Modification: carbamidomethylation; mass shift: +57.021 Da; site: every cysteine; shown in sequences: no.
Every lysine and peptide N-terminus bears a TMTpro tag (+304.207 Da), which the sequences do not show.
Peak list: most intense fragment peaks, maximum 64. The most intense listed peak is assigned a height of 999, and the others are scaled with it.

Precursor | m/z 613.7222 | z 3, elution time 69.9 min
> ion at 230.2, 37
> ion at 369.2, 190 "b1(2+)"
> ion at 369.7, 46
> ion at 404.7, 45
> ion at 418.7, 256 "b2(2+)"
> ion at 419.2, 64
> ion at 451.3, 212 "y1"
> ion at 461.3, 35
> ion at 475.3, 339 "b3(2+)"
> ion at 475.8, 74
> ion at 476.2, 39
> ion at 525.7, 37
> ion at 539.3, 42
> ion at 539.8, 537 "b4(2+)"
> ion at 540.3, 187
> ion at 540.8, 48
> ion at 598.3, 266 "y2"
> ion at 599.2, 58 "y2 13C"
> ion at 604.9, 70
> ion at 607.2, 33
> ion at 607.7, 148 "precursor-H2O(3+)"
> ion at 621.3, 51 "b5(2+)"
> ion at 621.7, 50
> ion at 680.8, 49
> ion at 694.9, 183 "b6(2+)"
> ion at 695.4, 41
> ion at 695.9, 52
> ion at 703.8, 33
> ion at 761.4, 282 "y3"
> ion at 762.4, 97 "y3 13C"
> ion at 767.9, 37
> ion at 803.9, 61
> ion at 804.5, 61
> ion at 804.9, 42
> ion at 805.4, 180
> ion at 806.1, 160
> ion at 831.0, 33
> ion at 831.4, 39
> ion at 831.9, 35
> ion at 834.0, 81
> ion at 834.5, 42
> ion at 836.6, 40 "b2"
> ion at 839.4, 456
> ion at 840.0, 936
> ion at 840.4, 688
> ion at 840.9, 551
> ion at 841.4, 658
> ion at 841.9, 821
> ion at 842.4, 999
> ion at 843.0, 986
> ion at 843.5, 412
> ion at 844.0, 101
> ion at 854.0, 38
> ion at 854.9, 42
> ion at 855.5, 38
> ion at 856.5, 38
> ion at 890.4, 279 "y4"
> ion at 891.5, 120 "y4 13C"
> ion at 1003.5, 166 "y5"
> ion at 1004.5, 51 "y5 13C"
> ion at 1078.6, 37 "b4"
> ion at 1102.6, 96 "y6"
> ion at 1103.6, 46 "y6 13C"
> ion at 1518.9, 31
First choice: KVIEYFK
Match confidence: 0.99
Not ruled out: none found
Calculated monoisotopic mass: 1838.1487 Da
Mass error: -2.2 ppm
Intensity explained: 29%
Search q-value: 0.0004
From protein: Mini-chromosome maintenance complex-binding protein (MCMBP, Q9BTE3)
Protein positions: 31-37
Residues the ladder does not order: none

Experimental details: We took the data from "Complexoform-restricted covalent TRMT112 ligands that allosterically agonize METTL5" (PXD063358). The sample was prepared from Homo sapiens. The enzyme used for digestion was trypsin. Fragmentation = CID. Low-resolution MS/MS; allow 0.5 m/z on fragment masses.